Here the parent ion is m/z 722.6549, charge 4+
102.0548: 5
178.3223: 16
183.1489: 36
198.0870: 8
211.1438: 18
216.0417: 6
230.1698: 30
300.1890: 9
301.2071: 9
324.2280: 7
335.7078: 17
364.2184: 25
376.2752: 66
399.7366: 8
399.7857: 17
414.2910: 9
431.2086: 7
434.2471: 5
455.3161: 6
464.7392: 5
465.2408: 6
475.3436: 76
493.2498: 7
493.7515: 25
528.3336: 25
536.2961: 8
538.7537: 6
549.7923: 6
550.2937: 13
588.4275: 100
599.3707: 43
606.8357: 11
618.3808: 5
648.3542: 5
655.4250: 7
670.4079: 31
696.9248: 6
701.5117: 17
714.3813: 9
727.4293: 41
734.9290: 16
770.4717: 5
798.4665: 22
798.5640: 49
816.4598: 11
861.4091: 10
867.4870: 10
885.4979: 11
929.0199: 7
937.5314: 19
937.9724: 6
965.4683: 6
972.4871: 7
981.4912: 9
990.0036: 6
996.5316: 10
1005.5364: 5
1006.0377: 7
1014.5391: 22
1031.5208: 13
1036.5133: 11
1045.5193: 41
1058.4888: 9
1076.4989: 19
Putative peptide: [TMT6plex]-AINAAGASEPK[TMT6plex]YY[Phospho]SQPILVK[TMT6plex]
Assignment confidence: probable, 85%
Alternative assignments: [TMT6plex]-AINAAGASEPK[TMT6plex]Y[Phospho]YSQPILVK[TMT6plex] [outside chance, 10%]
Formula: C121[13C]12H215N27[15N]3O38P; Theoretical neutral mass: 2886.5865 Da; Intensity explained: 76%; Bonds covered: 18 of 19; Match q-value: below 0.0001; From protein: Myosin-binding protein C, slow-type (Mybpc1, A0A571BEN1); Location: 781-800; Species: Mus musculus; Neutral mass: 2886.590 Da; Residues the ladder does not order: P10-K11
What each peak is (best match): 376.2752 = y1, 475.3436 = y2, 588.4275 = y3, 701.5117 = y4, 798.5640 = y5, 399.7857 = y5++, 937.5314 = y11++, 301.2071 = b1, 414.2910 = b2, 528.3336 = b3, 599.3707 = b4, 670.4079 = b5, 727.4293 = b6, 798.4665 = b7, 885.4979 = b8, 1014.5391 = b9, 734.9290 = b11++, 816.4598 = b12++, 937.9724 = b13++, 981.4912 = b14++, 1045.5193 = b15++, 929.0199 = y11-NH3++, 867.4870 = b8-H2O, 996.5316 = b9-H2O, 972.4871 = b14-H2O++, 1036.5133 = b15-H2O++, 770.4717 = a7, 183.1489 = internal-PI-CO, 211.1438 = internal-PI, 324.2280 = internal-PIL, 455.3161 = internal-PK[TMT6plex], 618.3808 = internal-PK[TMT6plex]Y, 861.4091 = internal-PK[TMT6plex]YY[Phospho], 1076.4989 = internal-PK[TMT6plex]YY[Phospho]SQ, 102.0548 = imm(E), 216.0417 = imm(Y(ph)), 230.1698 = cleaved tag

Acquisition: Species of origin: Mus musculus. Conditions of this sample: strain: C57BL/6J; material: quadriceps muscle; extract: TiO2 phosphopeptide enrichment (acetyl-lysine flow-through); sex: female; mixed groups: young, aged, aged + Corylin, pooled reference. Proteins were digested with trypsin. Instrument: Orbitrap Fusion Lumos.